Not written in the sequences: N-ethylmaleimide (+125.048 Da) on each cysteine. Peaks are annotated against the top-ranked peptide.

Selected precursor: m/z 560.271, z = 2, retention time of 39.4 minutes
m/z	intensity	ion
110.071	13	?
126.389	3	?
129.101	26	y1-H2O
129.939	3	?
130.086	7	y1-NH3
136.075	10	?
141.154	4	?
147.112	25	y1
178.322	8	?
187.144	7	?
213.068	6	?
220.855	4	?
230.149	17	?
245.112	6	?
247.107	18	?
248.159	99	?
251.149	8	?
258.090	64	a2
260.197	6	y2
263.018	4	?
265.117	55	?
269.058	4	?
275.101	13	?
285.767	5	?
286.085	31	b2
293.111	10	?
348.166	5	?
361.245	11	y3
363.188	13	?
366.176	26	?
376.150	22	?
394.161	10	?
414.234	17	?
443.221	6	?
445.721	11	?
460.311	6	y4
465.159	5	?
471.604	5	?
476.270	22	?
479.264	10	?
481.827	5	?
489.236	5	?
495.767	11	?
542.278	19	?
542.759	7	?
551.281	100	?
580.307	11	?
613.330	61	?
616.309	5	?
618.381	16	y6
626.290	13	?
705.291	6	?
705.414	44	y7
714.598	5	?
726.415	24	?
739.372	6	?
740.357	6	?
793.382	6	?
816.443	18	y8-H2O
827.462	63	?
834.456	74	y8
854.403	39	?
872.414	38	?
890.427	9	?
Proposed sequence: GCESSAVTLK, 99%
Mods: only the fixed ones
Monoisotopic mass: 1118.5278 Da
Share of listed intensity explained: 27%
Bonds covered: 7 of 9
Neutral mass: 1118.527 Da

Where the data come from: The study covers Yarrowia lipolytica and Rhodotorula toruloides. Conditions of this sample: strain: IFO0880; material: cells; method: label-free data-dependent acquisition, Orbitrap Fusion Lumos. The proteins underwent trypsin digestion. Fragment ions were generated by HCD.